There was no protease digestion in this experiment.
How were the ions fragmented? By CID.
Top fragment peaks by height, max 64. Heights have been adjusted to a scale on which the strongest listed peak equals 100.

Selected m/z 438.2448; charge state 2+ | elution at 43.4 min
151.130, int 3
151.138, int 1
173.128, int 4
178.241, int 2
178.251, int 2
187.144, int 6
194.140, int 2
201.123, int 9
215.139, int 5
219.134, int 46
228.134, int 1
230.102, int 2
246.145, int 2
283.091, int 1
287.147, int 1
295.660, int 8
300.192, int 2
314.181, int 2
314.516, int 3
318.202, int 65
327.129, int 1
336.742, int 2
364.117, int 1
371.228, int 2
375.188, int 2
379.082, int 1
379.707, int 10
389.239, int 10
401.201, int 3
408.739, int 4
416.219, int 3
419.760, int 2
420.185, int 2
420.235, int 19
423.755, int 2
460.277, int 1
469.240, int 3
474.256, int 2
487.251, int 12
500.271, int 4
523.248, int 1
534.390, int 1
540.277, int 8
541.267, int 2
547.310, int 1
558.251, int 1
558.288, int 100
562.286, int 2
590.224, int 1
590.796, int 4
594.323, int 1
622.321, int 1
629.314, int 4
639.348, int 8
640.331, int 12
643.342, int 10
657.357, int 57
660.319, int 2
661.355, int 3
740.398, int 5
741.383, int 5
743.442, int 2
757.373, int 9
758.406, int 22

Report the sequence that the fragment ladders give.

Precursor record: m/z 438.2448 | charge 2+ | neutral mass 874.475 Da.

The y series is read from the C-terminus and starts from water plus a proton (19.018):
y2 219.134: +200.116 = a gap consistent with L/I + S, or T + V
y3 318.202: +99.068 = V
y4 389.239: +71.037 = A
y5 460.277: +71.038 = A
y6 547.310: +87.033 = S
y7 661.355: +114.045 = N
What remains between the final y ion and the whole peptide (MH+)? 214.13 = a gap consistent with L/I + T

Starting from a proton (1.007), the b series reads from the N-terminus:
b2 215.139: +214.132 = a gap consistent with L/I + T
b 487.251: +272.112 = a gap, not read here
b 558.288: +71.037 = A
b 657.357: +99.069 = V
b 758.406: +101.049 = T
Subtracting water and the last b ion from MH+: 99.07 = V

So far the sequence reads [214.132]NSAAVTV, with masses in place of the unread parts.

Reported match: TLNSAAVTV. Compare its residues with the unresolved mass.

TL weighs 214.132, for the gap of 214.132.
Calculated mass 874.476 Da; observed 874.475 Da.

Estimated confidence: very high
Explained peaks:
* 219.134 = y2
* 318.202 = y3
* 389.239 = y4
* 460.277 = y5
* 547.310 = y6
* 661.355 = y7
* 215.139 = b2
* 487.251 = b5
* 558.288 = b6
* 657.357 = b7
* 758.406 = b8
* 201.123 = y2-H2O
* 300.192 = y3-H2O
* 371.228 = y4-H2O
* 643.342 = y7-H2O
* 469.240 = b5-H2O
* 540.277 = b6-H2O
* 541.267 = b6-NH3
* 639.348 = b7-H2O
* 640.331 = b7-NH3
* 740.398 = b8-H2O
* 741.383 = b8-NH3
* 187.144 = a2
* 228.134 = int LN